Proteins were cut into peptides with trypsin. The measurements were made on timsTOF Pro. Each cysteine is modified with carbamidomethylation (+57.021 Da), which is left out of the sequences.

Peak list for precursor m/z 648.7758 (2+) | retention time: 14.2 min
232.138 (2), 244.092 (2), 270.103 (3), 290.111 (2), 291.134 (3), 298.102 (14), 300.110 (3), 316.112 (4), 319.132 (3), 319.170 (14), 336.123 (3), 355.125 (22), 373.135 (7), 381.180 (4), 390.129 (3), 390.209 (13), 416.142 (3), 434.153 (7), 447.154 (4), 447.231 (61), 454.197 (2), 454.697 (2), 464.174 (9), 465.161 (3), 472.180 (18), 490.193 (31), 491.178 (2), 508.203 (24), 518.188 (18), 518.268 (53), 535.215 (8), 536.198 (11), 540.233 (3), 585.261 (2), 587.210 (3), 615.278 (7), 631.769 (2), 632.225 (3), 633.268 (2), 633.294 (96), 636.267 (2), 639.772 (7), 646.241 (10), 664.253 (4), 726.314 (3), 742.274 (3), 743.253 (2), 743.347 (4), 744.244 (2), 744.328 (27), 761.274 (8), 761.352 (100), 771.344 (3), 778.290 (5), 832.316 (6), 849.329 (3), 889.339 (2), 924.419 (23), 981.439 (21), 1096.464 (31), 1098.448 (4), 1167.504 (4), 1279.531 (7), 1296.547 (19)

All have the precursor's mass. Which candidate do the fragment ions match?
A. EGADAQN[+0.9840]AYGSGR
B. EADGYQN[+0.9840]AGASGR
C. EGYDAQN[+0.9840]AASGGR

Answer: B
Matched b and y fragment ions: 5 for A, 16 for B and 10 for C.

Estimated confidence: very strong
Fragment matches:
232.138,y2
244.092,internal-QN[+0.9840]
298.102,b3-H2O
316.112,b3
319.170,y3
355.125,b4-H2O
373.135,b4
381.180,y8^2+
390.209,y4
447.231,y5
454.197,y9-NH3^2+
454.697,y9-NH3^2+ iso1
464.174,internal-DGYQ
508.203,a5
518.188,b5-H2O
518.268,y6
536.198,b5
615.278,y7-H2O
633.294,y7
639.772,p-H2O^2+
646.241,b6-H2O
664.253,b6
743.347,y8-H2O
744.328,y8-NH3
761.274,b7-H2O
761.352,y8
832.316,b8-H2O
889.339,b9-H2O
924.419,y9
981.439,y10
1096.464,y11
1167.504,y12
1296.547,p